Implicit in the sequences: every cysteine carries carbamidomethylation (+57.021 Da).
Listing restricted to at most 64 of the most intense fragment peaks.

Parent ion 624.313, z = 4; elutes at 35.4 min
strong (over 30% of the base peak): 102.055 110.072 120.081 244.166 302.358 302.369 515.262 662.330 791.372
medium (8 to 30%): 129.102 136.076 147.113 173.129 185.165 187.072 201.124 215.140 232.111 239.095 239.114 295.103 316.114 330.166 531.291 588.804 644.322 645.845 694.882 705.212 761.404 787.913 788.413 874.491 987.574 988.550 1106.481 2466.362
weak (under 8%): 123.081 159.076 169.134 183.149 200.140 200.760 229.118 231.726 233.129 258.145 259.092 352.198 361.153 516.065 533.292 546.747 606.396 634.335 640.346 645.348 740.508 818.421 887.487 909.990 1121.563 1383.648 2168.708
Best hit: HTLYFEEGEVIDYRPVNTSPK
Posterior probability: 99%
Other candidates: nothing close
Chemical formula: C113H168N28O36
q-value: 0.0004
Source protein: Succinate dehydrogenase flavoprotein subunit (sdhA, A0AAN5KTJ4)
Position in protein: 557-577
Protein's organism: Legionella pneumophila
Ion assignments: [(102.055, "imm(E)"), (110.072, "imm(H)"), (120.081, "imm(F)"), (129.102, "y1-H2O"), (136.076, "imm(Y)"), (147.113, "y1"), (159.076, "int. EG-CO"), (187.072, "int. EG"), (201.124, "int. EV-CO"), (215.140, "int. TL"), (229.118, "int. EV"), (239.114, "b2"), (244.166, "y2"), (259.092, "int. EE"), (316.114, "int. EEG"), (352.198, "b3"), (515.262, "b4"), (531.291, "y9(2+)"), (588.804, "y10(2+)"), (634.335, "a5"), (644.322, "b5-H2O"), (662.330, "b5"), (694.882, "y12(2+)"), (787.913, "y14(2+)"), (791.372, "b6"), (1106.481, "b9")]

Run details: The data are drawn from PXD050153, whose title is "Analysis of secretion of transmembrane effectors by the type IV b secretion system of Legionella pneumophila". Organism(s): Legionella pneumophila. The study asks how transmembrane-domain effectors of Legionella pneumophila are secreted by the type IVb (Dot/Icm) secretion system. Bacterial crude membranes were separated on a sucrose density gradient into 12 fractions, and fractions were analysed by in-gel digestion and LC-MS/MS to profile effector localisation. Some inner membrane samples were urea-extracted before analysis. Protein cleavage by trypsin. The mass spectrometer used was Q Exactive, with HCD as the fragmentation method.